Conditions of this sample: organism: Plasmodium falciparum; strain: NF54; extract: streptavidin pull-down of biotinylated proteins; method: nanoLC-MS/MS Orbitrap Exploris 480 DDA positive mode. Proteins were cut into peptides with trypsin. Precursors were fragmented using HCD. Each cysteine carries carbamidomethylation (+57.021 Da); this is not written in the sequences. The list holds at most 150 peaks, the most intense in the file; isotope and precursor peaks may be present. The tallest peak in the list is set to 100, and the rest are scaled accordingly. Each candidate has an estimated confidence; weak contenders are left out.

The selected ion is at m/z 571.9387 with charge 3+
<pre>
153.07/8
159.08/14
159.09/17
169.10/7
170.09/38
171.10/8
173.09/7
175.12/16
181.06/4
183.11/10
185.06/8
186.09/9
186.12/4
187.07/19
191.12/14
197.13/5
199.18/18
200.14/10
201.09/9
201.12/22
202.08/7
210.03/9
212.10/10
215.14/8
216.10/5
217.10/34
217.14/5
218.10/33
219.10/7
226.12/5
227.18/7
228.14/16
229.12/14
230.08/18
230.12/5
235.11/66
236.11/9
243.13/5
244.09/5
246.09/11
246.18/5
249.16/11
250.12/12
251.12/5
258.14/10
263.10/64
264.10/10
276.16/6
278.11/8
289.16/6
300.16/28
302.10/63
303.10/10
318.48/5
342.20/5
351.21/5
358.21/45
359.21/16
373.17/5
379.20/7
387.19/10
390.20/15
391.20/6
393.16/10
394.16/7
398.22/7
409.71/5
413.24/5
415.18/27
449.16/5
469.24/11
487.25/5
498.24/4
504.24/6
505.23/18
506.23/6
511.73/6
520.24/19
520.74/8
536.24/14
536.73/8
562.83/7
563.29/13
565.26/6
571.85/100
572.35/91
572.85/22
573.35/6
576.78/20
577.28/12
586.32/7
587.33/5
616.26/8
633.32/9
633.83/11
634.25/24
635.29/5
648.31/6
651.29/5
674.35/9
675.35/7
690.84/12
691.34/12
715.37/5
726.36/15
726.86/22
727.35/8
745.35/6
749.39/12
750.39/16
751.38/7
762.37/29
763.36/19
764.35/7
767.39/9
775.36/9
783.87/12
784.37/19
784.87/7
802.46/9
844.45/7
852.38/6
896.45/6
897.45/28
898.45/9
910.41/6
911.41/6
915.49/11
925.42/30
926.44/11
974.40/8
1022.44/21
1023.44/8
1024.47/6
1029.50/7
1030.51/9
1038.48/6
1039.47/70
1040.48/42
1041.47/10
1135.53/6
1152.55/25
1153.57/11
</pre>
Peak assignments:
235.11	a2
236.11	a2 M+1
258.14	y2-H2O
263.10	b2
264.10	b2 M+1
276.16	y2
300.16	internal ADL
302.10	internal DAD
303.10	internal DAD M+1
342.20	internal DLI
373.17	y3-NH3
390.20	y3
391.20	internal INY
413.24	internal ADLI
415.18	internal DADL
449.16	b4
505.23	y4
506.23	y4 M+1
511.73	y8-NH3^2
520.24	y8^2
520.74	y8^2 M+1
536.24	internal YKED
576.78	y9^2
577.28	y9^2 M+1
616.26	y5-H2O
633.32	y10^2
633.83	y10^2 M+1
690.84	y11^2
691.34	y11^2 M+1
726.36	y12^2
726.86	y12^2 M+1
745.35	y6-NH3
762.37	y6
775.36	y13-NH3^2
783.87	y13^2
784.37	y13^2 M+1
784.87	y13^2 M+2
925.42	y7
1022.44	y8-NH3
1023.44	y8-NH3 M+1
1039.47	y8
1040.48	y8 M+1
1135.53	y9-NH3
1152.55	y9
Call: FDADLINYKEDNEK 99%
Modifications: none
Formula: C75H112N18O28
Mass error: +2.9 ppm
Bond coverage: 11 of 13
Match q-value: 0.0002
Neutral mass: 1712.794 Da
Another precursor seems to contribute: NMFYVEPNK, charge 2, m/z 571.27; its peaks: b2 246.09, y3 358.21, b3 393.16, y5 586.32, y6 749.39, y7 896.45